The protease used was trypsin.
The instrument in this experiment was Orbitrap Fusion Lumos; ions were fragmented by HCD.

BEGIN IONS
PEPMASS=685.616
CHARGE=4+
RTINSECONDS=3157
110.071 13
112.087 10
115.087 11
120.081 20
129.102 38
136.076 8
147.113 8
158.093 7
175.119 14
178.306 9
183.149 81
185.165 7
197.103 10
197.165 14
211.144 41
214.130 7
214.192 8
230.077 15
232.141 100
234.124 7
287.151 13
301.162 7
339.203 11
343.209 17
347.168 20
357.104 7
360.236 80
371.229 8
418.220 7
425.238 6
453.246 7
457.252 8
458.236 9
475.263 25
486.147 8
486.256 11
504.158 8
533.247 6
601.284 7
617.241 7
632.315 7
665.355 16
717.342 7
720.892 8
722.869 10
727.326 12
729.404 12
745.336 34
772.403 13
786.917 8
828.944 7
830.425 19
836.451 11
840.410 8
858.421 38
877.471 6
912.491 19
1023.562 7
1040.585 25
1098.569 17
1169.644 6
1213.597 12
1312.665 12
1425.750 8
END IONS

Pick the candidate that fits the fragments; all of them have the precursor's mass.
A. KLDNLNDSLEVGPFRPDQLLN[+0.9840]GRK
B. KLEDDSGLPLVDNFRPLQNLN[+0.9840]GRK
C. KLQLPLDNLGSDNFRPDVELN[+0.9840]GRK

B
Totals of matched b and y ions: 3 for A, 12 for B and 3 for C.

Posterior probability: 0.99
Labelled peaks: 112.087 [imm(R-NH3)]; 120.081 [imm(F)]; 129.102 [y1-H2O]; 147.113 [y1]; 214.192 [a2]; 339.203 [internal PLQ]; 343.209 [y3-NH3]; 360.236 [y3]; 371.229 [b3]; 418.220 [internal NFR]; 425.238 [internal PLVD]; 453.246 [internal PLQN]; 457.252 [y4-H2O]; 458.236 [y4-NH3]; 475.263 [y4]; 486.256 [b4]; 533.247 [internal DNFR]; 601.284 [b5]; 717.342 [a7]; 720.892 [y12-NH3++]; 727.326 [b7-H2O]; 729.404 [y12++]; 745.336 [b7]; 786.917 [y13++]; 830.425 [a8]; 836.451 [y14++]; 840.410 [b8-H2O]; 858.421 [b8]; 1023.562 [y9-NH3]; 1040.585 [y9]